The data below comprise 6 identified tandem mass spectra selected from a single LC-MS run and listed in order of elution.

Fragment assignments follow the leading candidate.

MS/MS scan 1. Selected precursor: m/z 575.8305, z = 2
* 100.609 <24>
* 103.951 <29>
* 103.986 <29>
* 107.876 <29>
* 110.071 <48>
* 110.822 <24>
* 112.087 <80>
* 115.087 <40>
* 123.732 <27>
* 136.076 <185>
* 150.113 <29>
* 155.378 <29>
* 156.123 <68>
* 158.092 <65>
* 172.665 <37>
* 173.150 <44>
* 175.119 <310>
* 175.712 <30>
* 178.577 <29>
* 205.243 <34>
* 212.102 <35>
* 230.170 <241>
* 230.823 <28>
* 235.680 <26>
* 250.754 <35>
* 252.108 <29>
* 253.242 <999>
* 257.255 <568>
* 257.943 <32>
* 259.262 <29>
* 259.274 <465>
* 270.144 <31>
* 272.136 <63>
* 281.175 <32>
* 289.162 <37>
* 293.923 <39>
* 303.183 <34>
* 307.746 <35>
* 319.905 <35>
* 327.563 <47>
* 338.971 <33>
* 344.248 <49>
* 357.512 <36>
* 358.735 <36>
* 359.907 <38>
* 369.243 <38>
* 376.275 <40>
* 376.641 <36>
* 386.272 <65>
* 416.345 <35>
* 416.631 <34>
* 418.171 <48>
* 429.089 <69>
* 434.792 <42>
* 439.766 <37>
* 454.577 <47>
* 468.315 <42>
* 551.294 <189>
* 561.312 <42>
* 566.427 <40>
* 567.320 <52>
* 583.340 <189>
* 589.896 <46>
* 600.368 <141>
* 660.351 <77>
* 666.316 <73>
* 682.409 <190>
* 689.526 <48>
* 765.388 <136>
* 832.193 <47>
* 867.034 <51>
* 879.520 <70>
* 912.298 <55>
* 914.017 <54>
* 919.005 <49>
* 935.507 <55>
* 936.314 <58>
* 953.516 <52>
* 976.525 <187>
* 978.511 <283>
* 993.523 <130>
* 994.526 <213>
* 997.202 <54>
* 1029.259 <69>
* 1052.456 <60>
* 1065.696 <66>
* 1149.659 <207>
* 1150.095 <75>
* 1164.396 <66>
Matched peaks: 175.119 -> y1, 289.162 -> y2, 551.294 -> y4, 666.316 -> y5, 765.388 -> y6, 386.272 -> b1, 600.368 -> b3, 158.092 -> y1-NH3, 272.136 -> y2-NH3, 468.315 -> b2-NH3, 583.340 -> b3-NH3, 682.409 -> b4-NH3, 567.320 -> prec-NH3 2+, 112.087 -> immonium R-NH3, 136.076 -> immonium Y, 230.170 -> cleaved tag
First choice: (tmt)-RVDVYNR - 95%
Molecular formula: C47[13C]4H84N15[15N]O14
Mass error: +0.6 ppm
Protein match: Fucolectin tachylectin-4 pentraxin-1 domain-containing protein (MGAL_10B059956, A0A8B6E4M4)

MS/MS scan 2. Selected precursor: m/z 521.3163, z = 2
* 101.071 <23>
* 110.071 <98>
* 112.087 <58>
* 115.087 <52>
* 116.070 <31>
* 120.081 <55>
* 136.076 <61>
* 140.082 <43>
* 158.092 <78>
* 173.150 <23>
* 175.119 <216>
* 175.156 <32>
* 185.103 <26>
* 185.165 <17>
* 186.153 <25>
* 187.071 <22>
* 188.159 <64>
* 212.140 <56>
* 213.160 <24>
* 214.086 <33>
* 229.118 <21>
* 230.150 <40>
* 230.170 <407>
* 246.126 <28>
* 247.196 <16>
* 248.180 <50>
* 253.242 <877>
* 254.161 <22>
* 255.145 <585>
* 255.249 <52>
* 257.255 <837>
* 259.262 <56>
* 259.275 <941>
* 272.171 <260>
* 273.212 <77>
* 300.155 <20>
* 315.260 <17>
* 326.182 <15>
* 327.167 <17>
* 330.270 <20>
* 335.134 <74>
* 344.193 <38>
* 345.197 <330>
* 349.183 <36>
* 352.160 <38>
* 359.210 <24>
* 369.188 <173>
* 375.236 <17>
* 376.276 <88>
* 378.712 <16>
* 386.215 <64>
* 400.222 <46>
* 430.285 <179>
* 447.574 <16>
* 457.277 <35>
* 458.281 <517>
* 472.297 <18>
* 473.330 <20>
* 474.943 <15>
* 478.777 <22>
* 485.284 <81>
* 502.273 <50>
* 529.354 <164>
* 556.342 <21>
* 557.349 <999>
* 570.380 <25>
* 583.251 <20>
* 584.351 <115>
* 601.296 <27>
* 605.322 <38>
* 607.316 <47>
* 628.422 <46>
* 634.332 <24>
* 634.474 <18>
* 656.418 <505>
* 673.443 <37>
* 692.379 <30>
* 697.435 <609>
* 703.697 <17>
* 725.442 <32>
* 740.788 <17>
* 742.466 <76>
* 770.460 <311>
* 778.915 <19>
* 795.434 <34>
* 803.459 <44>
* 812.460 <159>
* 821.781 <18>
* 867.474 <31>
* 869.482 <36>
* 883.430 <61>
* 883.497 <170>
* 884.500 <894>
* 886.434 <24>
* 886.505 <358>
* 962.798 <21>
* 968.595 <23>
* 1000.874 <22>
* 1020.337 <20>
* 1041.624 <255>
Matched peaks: 175.119 -> y1, 272.171 -> y2, 386.215 -> y3, 485.284 -> y4, 584.351 -> y5, 697.435 -> y6, 345.197 -> b1, 458.281 -> b2, 557.349 -> b3, 656.418 -> b4, 770.460 -> b5, 158.092 -> y1-NH3, 254.161 -> y2-H2O, 255.145 -> y2-NH3, 369.188 -> y3-NH3, 430.285 -> a2, 529.354 -> a3, 628.422 -> a4, 742.466 -> a5, 1041.624 -> prec, 185.165 -> int LV-CO, 213.160 -> int LV, 112.087 -> immonium R-NH3, 230.170 -> cleaved tag
First choice: (tmt)-DLVVNPR - 99%
Molecular formula: C43[13C]4H81N12[15N]O13
Mass error: -0.1 ppm
Protein match: Uncharacterized protein (MGAL_10B042154, A0A8B6FP06)

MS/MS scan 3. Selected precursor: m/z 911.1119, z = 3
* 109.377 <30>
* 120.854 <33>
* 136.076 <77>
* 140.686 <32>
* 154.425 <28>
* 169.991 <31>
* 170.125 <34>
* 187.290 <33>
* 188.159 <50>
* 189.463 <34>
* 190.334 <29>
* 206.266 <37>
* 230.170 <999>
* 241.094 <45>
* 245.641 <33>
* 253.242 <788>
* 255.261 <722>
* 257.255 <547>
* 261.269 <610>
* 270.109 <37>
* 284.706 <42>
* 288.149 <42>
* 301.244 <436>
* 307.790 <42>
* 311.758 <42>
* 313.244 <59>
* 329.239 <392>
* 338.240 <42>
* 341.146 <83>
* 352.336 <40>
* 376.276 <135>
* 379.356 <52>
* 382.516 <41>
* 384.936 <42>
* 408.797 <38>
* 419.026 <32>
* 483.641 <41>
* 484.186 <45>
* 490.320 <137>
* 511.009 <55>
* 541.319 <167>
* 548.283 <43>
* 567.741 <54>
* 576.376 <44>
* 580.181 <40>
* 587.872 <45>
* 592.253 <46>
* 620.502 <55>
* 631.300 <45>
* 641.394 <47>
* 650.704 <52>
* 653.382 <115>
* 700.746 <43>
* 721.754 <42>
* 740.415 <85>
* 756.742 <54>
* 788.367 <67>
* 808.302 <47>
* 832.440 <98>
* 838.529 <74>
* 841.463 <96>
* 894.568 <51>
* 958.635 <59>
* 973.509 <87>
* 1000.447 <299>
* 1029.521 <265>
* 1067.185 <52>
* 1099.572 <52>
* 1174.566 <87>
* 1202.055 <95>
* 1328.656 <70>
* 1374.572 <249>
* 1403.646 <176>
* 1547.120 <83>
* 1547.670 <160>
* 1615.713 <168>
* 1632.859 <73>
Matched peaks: 376.276 -> y1, 490.320 -> y2, 653.382 -> y3, 740.415 -> y4, 841.463 -> y5, 1029.521 -> y7, 1403.646 -> y11, 1202.055 -> y19 2+, 329.239 -> b1, 541.319 -> b3, 832.440 -> b5, 1099.572 -> b7-NH3, 301.244 -> a1, 270.109 -> int PDG, 341.146 -> int PDQ, 788.367 -> int PDQYQR, 136.076 -> immonium Y, 230.170 -> cleaved tag
First choice: (tmt)-VPDQYQRPDGAMDGMTSYNK(tmt) - 99%
Molecular formula: C111[13C]8H185N29[15N]2O38S2
Mass error: -0.3 ppm
Protein match: Uncharacterized protein (MGAL_10B021404, A0A8B6H4Z9)

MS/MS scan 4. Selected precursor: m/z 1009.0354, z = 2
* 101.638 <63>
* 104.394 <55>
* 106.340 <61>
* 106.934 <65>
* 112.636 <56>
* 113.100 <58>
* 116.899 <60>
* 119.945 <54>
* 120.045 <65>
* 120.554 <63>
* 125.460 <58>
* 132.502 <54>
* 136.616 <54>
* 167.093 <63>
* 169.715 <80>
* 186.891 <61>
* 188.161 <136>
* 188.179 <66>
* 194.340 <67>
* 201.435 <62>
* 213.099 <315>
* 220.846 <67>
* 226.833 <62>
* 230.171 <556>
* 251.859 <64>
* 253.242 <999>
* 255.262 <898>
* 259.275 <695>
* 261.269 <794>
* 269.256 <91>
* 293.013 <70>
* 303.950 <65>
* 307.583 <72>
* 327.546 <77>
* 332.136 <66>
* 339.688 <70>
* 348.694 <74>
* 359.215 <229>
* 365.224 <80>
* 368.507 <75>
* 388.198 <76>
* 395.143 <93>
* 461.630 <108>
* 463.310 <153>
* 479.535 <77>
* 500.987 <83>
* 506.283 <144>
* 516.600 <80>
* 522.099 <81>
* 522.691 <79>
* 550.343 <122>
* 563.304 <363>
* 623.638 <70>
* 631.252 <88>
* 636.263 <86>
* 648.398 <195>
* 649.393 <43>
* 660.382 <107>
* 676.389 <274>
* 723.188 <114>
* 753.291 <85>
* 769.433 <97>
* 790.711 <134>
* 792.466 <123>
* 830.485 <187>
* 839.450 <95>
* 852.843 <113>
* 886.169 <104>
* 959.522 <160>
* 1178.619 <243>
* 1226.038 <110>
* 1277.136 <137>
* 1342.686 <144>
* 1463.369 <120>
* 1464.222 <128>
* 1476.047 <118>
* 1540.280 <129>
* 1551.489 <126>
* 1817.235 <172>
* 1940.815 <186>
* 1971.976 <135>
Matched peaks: 463.310 -> y2, 550.343 -> y3, 792.466 -> y5, 1178.619 -> y9, 359.215 -> b1, 506.283 -> b2, 563.304 -> b3, 676.389 -> b4, 839.450 -> b5, 648.398 -> a4, 230.171 -> cleaved tag
First choice: (tmt)-EFGLYGTNNLESSK(tmt) - 90%
Molecular formula: C84[13C]8H143N19[15N]2O29
Mass error: -0.4 ppm

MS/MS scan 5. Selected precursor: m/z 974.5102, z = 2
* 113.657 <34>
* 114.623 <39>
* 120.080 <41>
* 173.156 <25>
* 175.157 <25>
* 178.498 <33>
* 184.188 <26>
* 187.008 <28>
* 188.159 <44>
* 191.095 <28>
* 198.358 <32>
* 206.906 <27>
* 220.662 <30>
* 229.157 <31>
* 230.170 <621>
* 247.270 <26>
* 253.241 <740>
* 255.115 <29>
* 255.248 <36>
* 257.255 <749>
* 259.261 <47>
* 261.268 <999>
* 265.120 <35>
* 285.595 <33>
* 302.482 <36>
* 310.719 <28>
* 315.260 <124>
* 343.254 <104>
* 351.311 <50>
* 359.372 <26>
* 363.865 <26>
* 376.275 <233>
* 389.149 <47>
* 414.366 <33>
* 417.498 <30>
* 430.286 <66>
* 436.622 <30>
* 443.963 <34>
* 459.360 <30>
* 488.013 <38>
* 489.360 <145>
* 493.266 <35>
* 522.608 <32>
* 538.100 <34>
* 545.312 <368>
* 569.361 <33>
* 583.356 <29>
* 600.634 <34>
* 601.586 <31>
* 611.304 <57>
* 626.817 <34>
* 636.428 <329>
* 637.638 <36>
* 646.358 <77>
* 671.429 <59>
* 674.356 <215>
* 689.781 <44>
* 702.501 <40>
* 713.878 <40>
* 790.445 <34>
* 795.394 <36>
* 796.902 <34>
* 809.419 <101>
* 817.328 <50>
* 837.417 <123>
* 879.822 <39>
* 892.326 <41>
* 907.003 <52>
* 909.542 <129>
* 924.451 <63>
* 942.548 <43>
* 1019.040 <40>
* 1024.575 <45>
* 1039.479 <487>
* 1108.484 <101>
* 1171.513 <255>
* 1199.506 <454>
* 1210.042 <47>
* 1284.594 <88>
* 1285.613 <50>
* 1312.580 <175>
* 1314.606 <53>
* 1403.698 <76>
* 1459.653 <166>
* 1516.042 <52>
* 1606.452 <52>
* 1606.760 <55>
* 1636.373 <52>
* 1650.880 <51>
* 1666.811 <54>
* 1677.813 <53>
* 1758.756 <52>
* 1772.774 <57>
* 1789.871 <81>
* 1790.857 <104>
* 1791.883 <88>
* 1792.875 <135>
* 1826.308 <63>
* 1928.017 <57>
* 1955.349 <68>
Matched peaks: 376.275 -> y1, 489.360 -> y2, 636.428 -> y3, 909.542 -> y5, 1024.575 -> y6, 1403.698 -> y9, 343.254 -> b1, 430.286 -> b2, 545.312 -> b3, 674.356 -> b4, 837.417 -> b5, 924.451 -> b6, 1039.479 -> b7, 1199.506 -> b8, 1312.580 -> b9, 1459.653 -> b10, 315.260 -> a1, 646.358 -> a4, 809.419 -> a5, 1171.513 -> a8, 1284.594 -> a9, 389.149 -> int DC(cam)I, 120.080 -> immonium F, 230.170 -> cleaved tag
First choice: (tmt)-LSDEYSDC(cam)IFLK(tmt) - 99%
Molecular formula: C82[13C]8H140N16[15N]2O27S
Mass error: -0.3 ppm

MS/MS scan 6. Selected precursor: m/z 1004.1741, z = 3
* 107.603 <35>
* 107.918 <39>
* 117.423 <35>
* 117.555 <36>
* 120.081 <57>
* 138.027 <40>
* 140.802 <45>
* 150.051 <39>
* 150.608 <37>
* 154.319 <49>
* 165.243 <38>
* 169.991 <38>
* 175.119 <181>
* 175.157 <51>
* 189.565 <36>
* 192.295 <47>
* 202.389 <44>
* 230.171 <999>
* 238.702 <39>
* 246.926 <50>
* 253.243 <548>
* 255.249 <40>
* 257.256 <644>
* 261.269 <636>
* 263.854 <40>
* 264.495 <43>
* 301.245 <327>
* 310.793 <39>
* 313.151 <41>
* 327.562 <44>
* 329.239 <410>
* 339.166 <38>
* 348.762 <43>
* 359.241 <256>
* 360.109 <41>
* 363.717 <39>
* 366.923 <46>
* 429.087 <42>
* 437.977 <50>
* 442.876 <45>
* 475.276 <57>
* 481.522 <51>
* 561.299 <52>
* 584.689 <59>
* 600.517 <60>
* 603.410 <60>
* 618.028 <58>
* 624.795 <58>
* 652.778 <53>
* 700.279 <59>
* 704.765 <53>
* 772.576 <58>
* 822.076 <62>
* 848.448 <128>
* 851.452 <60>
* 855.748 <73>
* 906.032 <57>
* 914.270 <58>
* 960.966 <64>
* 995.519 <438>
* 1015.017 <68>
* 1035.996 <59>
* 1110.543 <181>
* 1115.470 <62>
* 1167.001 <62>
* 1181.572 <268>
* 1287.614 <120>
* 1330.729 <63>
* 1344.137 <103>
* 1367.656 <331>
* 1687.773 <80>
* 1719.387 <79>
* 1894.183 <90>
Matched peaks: 175.119 -> y1, 359.241 -> y3, 561.299 -> y5, 848.448 -> y8, 995.519 -> y9, 1110.543 -> y10, 1181.572 -> y11, 1367.656 -> y12, 329.239 -> b1, 301.245 -> a1, 313.151 -> int PTN, 700.279 -> int PTNEEE, 120.081 -> immonium F, 230.171 -> cleaved tag
First choice: (tmt)-VPTNEEEEEK(tmt)WADFSSISDLAR - 90%
Molecular formula: C126[13C]8H206N30[15N]2O46
Mass error: +1.1 ppm
Protein match: Serine/threonine-protein phosphatase 6 regulatory subunit 3 (MGAL_10B025671, A0A8B6H459)

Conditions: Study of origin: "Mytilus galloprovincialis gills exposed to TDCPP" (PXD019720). Organism(s): Mytilus galloprovincialis. Conditions of this sample: run type: fraction series; material: gills; mixed conditions: control, solvent control (acetone) and TDCPP 10 µg/L at 7 and 28 days; extract: high pH reversed-phase peptide fraction; fraction: fraction 4. Peptides were generated by digestion with trypsin. The spectra were recorded on LTQ Orbitrap Elite.